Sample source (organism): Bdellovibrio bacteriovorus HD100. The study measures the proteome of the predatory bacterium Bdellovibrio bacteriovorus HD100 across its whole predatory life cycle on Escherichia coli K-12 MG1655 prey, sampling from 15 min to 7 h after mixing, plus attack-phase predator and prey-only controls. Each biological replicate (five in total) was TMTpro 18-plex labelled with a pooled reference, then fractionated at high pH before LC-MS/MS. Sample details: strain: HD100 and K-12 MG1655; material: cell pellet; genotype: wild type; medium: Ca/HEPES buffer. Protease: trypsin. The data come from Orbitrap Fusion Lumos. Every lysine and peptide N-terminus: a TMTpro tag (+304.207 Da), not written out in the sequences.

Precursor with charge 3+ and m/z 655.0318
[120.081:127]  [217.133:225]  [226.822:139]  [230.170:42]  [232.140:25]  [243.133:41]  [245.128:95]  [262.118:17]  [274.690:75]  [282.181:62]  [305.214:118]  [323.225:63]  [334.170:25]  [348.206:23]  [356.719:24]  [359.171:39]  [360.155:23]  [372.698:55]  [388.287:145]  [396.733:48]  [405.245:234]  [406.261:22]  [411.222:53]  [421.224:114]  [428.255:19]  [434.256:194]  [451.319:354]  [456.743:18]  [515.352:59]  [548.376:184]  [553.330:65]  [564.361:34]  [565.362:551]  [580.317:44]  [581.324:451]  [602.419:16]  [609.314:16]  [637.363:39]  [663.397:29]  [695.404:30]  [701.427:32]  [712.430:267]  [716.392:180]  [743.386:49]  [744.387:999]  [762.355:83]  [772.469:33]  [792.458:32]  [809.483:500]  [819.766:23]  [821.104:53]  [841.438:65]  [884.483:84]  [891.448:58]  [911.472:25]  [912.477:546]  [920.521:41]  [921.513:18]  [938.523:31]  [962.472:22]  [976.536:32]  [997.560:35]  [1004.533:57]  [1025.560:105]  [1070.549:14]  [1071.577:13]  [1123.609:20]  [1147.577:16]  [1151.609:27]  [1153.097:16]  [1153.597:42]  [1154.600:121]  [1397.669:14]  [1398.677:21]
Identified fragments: 451.319 (y(1) +K), 565.362 (y(2) +N), 712.430 (y(3) +F), 356.719 (y(3)²⁺), 809.483 (y(4) +P), 405.245 (y(4)²⁺), 938.523 (y(5) +E), 434.256 (b(1) +E), 581.324 (b(2) +F), 744.387 (b(3) +Y), 841.438 (b(4) +P), 912.477 (b(5) +A), 1025.560 (b(6) +L), 1154.600 (b(7) +E), 695.404 (y(3)-NH3), 348.206 (y(3)-NH3²⁺), 792.458 (y(4)-NH3), 396.733 (y(4)-NH3²⁺), 920.521 (y(5)-H2O), 406.261 (a(1)), 553.330 (a(2)), 716.392 (a(3)), 884.483 (a(5)), 997.560 (a(6)), 217.133 (internal PF-CO), 243.133 (internal LE), 245.128 (internal PF), 262.118 (internal FN), 282.181 (internal PAL), 359.171 (internal PFN), 411.222 (internal PALE), 120.081 (immonium F), 305.214 (cleaved tag)
Rank 1: EFYPALEPFNK
Confidence: almost certain, 99%
Runners-up: nothing close
PTMs: only the fixed ones | Monoisotopic mass: 1962.0748 Da | Matched intensity: 76% | Bond coverage: 10 of 10 | Protein's organism: Bdellovibrio bacteriovorus | Measured neutral mass: 1962.074 Da